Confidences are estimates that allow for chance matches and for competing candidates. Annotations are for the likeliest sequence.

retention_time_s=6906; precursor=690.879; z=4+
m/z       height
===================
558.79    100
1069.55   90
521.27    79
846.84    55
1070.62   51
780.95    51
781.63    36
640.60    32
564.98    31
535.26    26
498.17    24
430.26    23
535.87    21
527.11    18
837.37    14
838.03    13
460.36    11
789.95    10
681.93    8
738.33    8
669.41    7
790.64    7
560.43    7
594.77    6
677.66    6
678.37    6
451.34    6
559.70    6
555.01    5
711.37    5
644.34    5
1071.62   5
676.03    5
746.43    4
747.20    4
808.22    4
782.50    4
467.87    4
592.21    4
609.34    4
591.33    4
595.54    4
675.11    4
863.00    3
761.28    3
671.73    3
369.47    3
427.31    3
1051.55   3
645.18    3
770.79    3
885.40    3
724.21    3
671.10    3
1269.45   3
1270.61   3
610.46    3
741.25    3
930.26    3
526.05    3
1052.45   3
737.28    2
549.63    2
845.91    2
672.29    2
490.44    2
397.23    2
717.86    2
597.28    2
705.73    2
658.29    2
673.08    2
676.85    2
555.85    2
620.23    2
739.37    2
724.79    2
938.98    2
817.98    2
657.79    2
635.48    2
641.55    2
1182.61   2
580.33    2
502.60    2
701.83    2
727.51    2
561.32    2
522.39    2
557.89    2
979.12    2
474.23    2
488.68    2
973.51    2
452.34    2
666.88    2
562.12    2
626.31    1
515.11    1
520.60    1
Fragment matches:
y5+: 591.33
y6+ +F: 738.33
y7+ +F: 885.40
y9+ +PS: 1069.55
y9++: 535.26
b6++: 640.60
b9++ +VIS: 789.95
b10++ +I: 846.84
b9-H2O++: 780.95
b10-H2O++: 837.37
y6+ iso1: 739.37
y9+ iso1: 1070.62
Candidate: (tmtpro)-K(tmtpro)PVADC(cam)VISIPSFFTDAER [0.99]
Elemental formula: C112[13C]14H200N26[15N]4O36S | Calculated monoisotopic mass: 2759.4813 Da | Explained intensity: 37% | Cleavages seen: 6 of 18 | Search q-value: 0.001 | Protein match: Heat shock 70 kDa protein 4L (Hspa4l, P48722) | Observed mass: 2759.487 Da | Order not fixed by the main ion series: K1-C6, V7-S9, P11-S12, T15-R19

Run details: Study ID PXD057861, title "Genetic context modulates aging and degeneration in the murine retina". organism=Mus musculus. Half retinas extracted in methanol:acetonitrile:water, protein pellets resolubilized, reduced, alkylated, trypsin digested, C18 cleaned, TMTpro 16-plex labelled with pooled carrier; nanoLC 180 min on Orbitrap Eclipse with FAIMS, SPS MS3 real-time search, positive mode. Sample conditions: material: retina; mixed conditions: nine mouse strains at 4, 12 and 18 months, both sexes, plus pooled carrier channel. Protein cleavage by trypsin. Spectra were recorded on Orbitrap Eclipse using CID fragmentation. The fragment scans are low resolution (about ±0.5 m/z).